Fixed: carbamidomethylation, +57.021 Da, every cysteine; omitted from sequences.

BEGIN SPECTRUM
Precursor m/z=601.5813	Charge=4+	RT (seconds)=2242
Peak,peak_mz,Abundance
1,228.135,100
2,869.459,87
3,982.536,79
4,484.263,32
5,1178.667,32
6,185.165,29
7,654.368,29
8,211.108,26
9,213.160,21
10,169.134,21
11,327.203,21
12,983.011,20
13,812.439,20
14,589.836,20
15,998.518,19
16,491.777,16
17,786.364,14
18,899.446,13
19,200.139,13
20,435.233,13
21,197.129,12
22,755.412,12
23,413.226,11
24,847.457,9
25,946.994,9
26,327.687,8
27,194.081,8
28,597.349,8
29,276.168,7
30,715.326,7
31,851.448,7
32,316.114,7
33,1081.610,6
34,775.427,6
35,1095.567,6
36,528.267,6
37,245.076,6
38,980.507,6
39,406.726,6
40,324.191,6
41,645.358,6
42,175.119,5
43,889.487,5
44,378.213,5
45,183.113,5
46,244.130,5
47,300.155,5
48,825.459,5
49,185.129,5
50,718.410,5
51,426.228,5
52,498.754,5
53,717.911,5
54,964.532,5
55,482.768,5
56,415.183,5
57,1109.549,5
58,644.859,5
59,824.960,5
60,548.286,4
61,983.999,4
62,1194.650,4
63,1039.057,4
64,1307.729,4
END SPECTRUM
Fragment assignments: {"175.119": "y1", "276.168": "y2", "413.226": "y3", "484.263": "y4", "597.349": "y5", "654.368": "y6", "327.687": "y6^2+", "378.213": "y7^2+", "812.439": "y8", "406.726": "y8^2+", "869.459": "y9", "435.233": "y9^2+", "982.536": "y10", "491.777": "y10^2+", "1081.610": "y11", "1178.667": "y12", "589.836": "y12^2+", "717.911": "y14^2+", "775.427": "y15^2+", "889.487": "y17^2+", "946.994": "y18^2+", "1039.057": "y20^2+", "228.135": "b2", "327.203": "b3", "851.448": "y9-H2O", "426.228": "y9-H2O^2+", "964.532": "y10-H2O", "482.768": "y10-H2O^2+", "644.859": "y13-H2O^2+", "645.358": "y13-NH3^2+", "211.108": "b2-NH3", "200.139": "a2", "169.134": "internal-PV-CO", "185.129": "internal-LA", "185.165": "internal-VL-CO", "197.129": "internal-PV", "213.160": "internal-VL", "244.130": "internal-DK", "245.076": "internal-DE", "300.155": "internal-LAD", "316.114": "internal-ADE", "415.183": "internal-ADEV", "718.410": "y14^2+ isotope"}
Call: VQVLADEVDKQPVLGGTGIAHTR
Estimated confidence: confident
Next best: none found
Modified residues: none
Bond coverage: 18 of 22
From protein: Glutamine--fructose-6-phosphate aminotransferase [isomerizing] (glmS, Q7NA97)
Location: 52-74
Measured neutral mass: 2402.296 Da

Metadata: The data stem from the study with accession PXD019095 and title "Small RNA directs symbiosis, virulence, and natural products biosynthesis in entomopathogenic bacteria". The sample derives from Photorhabdus laumondii. Proteins were subjected to digestion with trypsin. Data were collected on Q Exactive.